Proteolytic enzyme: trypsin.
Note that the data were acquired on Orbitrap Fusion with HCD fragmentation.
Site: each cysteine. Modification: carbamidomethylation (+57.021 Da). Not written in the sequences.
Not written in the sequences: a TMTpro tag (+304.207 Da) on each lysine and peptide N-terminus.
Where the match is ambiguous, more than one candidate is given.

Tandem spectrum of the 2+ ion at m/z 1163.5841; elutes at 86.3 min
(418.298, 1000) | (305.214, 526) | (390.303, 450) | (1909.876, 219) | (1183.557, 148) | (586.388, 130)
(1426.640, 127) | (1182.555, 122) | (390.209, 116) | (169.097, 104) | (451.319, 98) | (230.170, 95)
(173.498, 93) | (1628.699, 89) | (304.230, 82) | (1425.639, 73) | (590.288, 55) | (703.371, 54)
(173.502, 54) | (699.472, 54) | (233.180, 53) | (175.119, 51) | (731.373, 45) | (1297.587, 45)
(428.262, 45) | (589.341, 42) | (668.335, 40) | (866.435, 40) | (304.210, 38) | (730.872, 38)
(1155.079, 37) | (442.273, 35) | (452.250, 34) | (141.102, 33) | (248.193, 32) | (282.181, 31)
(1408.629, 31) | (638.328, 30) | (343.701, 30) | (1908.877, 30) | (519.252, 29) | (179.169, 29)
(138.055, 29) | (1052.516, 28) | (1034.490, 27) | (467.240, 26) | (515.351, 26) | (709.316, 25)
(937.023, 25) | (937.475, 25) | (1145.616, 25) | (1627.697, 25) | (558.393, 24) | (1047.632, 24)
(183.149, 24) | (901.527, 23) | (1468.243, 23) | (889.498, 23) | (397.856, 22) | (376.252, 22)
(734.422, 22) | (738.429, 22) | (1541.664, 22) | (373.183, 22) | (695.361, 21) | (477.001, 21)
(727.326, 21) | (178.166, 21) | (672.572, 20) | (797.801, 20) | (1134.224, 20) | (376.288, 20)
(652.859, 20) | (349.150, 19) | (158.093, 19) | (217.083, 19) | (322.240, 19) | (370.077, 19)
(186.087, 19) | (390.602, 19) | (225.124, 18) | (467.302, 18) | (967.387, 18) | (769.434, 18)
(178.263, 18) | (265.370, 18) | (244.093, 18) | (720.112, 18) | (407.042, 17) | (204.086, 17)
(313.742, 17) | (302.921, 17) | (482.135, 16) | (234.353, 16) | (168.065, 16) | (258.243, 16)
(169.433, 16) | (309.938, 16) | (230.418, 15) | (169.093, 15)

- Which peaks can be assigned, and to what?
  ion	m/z
y1 +R	175.119
y3 +QS	390.209
y4 +E	519.252
y5 +A	590.288
y6 +L	703.371
y7 +Y	866.435
y8 +A	937.475
y10 +MN	1182.555
y11 +D	1297.587
y12 +Q	1425.639
y14 +SD	1627.697
y17 +PAI	1908.877
b1 +L	418.298
b2 +P	515.351
b3 +A	586.388
b4 +I	699.472
b6 +SD	901.527
y1-NH3	158.093
y3-NH3	373.183
y9-NH3	1034.490
a1	390.303
a3	558.393
p-NH3^2+	1155.079
int. PA-CO	141.102
int. PA	169.097
int. NA	186.087
int. DQ	244.093
int. PAI	282.181
int. NAY	349.150
tag ion	305.214
y10 M+1	1183.557

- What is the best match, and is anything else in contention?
  LPAISDQDMNAYLAEQSR
Reliability: very high

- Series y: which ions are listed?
  y1, y3, y4, y5, y6, y7, y8, y10, y11, y12, y14 and y17.